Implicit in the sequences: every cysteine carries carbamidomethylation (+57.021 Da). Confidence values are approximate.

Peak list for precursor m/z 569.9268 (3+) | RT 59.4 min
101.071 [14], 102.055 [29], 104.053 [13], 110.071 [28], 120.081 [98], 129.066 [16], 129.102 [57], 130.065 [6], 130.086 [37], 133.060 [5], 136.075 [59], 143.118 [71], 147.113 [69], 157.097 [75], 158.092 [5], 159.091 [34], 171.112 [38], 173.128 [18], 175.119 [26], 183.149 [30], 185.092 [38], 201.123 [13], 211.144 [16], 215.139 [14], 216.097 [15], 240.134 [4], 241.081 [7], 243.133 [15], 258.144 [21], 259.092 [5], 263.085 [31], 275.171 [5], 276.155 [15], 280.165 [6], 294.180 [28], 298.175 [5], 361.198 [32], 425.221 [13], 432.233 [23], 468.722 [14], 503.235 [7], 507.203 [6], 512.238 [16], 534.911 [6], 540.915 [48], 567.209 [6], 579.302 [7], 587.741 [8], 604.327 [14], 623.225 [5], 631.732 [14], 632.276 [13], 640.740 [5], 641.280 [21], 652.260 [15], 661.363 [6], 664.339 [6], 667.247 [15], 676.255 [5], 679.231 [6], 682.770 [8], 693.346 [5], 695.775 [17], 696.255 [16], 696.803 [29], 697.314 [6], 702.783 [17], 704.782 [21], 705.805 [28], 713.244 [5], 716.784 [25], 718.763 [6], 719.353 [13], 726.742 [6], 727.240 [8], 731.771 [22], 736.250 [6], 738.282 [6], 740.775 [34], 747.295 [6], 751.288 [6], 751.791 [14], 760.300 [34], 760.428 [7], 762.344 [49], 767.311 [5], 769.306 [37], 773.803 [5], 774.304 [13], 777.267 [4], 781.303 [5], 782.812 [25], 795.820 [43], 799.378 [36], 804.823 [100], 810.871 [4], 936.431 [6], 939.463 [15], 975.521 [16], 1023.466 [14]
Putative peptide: SPLEEESHSTWMFK
Probability correct: 0.99
PTMs: none
Calculated mass: 1706.7610 Da
Error: -1.4 ppm
Intensity explained: 41%
Backbone bonds with an ion: 10 of 13
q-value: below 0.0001
Residues the ladder does not order: S9-W11
Fragment ions: 147.11 [y1], 294.18 [y2], 425.22 [y3], 799.38 [y6], 936.43 [y7], 468.72 [y7(2+)], 1023.47 [y8], 512.24 [y8(2+)], 641.28 [y10(2+)], 705.81 [y11(2+)], 762.34 [y12(2+)], 810.87 [y13(2+)], 540.92 [y13(3+)], 185.09 [b2], 298.18 [b3], 129.10 [y1-H2O], 130.09 [y1-NH3], 503.24 [y8-H2O(2+)], 632.28 [y10-H2O(2+)], 696.80 [y11-H2O(2+)], 280.17 [b3-H2O], 157.10 [a2], 102.06 [E immonium], 104.05 [M immonium], 110.07 [H immonium], 120.08 [F immonium], 159.09 [W immonium]

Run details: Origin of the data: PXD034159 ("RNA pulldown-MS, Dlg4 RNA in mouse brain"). This sample is of Mus musculus origin. The sample: material: brain lysate; extract: RNA pulldown eluate (biotin elution). The peptides come from proteins digested with trypsin. Recorded on Q Exactive HF.